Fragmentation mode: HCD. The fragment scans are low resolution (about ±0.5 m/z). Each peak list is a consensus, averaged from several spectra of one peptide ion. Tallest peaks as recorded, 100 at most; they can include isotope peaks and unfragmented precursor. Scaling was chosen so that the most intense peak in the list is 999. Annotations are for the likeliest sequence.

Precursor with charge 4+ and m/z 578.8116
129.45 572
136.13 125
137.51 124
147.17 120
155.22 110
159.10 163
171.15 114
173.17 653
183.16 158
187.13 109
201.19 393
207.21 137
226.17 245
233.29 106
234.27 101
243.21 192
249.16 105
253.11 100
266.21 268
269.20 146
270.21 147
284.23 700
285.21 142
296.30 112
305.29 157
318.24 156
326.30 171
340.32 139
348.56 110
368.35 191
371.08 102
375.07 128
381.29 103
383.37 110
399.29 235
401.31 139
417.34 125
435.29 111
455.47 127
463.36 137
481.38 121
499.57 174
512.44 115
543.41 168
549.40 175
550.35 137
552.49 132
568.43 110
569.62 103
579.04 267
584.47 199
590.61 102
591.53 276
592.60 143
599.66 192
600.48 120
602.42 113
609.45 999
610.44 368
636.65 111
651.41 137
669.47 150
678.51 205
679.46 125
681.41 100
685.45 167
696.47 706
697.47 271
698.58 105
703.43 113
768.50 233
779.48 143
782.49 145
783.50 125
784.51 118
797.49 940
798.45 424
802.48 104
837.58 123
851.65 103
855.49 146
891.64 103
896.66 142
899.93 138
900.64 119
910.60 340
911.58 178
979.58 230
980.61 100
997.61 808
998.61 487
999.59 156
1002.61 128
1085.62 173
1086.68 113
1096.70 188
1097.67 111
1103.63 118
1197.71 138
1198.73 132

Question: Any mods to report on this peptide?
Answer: No.

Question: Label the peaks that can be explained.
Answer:
ion	m/z
y1	147.17
y2	284.23
y3	399.29
y4	512.44
y5	609.45
y6	696.47
y7	797.49
y8	910.60
y9	997.61
y10	1096.70
y11	1197.71
y16++	851.65
b2	201.19
b8	782.49
y2-H2O	266.21
y3-H2O	381.29
y7-H2O	779.48
y9-H2O	979.58
b2-H2O	183.16
b7-NH3	651.41
a2	173.17
y5 13C	610.44
y6 13C	697.47
y7 13C	798.45
y8 13C	911.58
y9 13C	998.61

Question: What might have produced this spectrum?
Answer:
#1 ISANKPGNVSFTVSLTSPLDHK (99%)

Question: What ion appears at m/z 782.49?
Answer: The peak at m/z 782.49 is assigned to b8, which represents the first 8 residues (ISANKPGN), charge 1+.

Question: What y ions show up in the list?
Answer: y1, y2, y3, y4, y5, y6, y7, y8, y9, y10, y11 and y16.

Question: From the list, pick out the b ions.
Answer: b2 and b8.